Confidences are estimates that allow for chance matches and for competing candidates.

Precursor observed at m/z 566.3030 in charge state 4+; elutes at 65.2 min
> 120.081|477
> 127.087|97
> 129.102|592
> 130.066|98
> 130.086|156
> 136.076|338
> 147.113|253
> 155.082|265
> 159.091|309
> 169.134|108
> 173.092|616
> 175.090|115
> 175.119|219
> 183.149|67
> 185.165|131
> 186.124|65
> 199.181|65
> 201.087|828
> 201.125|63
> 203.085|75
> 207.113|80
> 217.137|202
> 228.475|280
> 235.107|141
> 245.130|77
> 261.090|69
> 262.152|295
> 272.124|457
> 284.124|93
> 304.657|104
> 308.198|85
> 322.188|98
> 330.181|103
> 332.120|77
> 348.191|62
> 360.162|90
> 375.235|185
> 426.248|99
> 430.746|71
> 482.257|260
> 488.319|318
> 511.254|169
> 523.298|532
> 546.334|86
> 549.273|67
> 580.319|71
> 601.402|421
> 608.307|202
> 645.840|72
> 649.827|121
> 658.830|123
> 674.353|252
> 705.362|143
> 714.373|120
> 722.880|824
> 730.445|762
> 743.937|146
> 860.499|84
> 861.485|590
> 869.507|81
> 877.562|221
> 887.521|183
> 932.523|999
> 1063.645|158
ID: FSIYPPIPGEESSLRWAGKK
Certainty: fairly confident
Lower-ranked matches: -
PTMs: none
Explained intensity: 32%
Peak identities: 147.11 (y1+), 645.84 (y11++), 674.35 (y12++), 722.88 (y13++), 482.26 (y13+++), 235.11 (b2+), 348.19 (b3+), 511.25 (b4+), 608.31 (b5+), 705.36 (b6+), 129.10 (y1-H2O+), 130.09 (y1-NH3+), 714.37 (y13-NH3++), 330.18 (b3-H2O+), 207.11 (a2+), 284.12 (int PGE), 308.20 (int PPI), 120.08 (imm(F)), 136.08 (imm(Y)), 159.09 (imm(W))

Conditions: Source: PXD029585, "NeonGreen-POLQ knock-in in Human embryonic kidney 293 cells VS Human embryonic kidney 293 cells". Taxon: Homo sapiens. Conditions of this sample: strain: HEK-293T; material: nuclear extract; extract: mNeonGreen-Trap immunoprecipitation. Protease: trypsin. Acquisition details: instrument Orbitrap Exploris 480, fragmentation HCD.